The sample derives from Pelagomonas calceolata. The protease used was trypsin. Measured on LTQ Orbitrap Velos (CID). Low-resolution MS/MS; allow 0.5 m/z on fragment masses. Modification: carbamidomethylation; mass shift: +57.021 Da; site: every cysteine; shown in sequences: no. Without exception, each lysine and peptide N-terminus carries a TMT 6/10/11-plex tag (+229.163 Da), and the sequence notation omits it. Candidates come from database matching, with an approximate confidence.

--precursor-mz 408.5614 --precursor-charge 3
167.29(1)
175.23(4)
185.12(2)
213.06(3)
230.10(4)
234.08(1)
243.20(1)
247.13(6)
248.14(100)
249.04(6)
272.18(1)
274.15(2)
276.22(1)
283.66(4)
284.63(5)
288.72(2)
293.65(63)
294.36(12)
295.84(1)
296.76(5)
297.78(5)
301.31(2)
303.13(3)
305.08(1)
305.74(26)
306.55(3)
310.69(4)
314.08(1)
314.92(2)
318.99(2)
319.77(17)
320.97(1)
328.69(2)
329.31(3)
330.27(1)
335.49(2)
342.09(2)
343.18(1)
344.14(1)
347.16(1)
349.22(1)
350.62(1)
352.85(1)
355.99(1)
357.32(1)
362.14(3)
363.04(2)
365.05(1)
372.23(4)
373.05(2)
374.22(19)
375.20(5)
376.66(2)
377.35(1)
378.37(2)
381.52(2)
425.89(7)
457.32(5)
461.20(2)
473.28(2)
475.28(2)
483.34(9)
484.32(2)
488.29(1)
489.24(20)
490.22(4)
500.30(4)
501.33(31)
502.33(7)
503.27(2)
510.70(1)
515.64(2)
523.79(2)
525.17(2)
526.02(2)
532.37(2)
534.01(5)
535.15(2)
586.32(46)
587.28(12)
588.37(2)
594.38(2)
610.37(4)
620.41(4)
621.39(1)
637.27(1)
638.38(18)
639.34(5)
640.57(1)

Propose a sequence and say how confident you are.
VATHPDAQR
Est. probability: 99%

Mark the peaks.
{"293.65": "y5^2", "303.13": "y2", "319.77": "b4^2", "329.31": "b1", "362.14": "y6^2", "374.22": "y3", "375.20": "y3 13C", "483.34": "b3-H2O", "484.32": "b3-H2O 13C", "489.24": "y4", "490.22": "y4 13C", "501.33": "b3", "502.33": "b3 13C", "586.32": "y5", "587.28": "y5 13C", "620.41": "b4-H2O", "621.39": "b4-H2O 13C", "638.38": "b4", "639.34": "b4 13C"}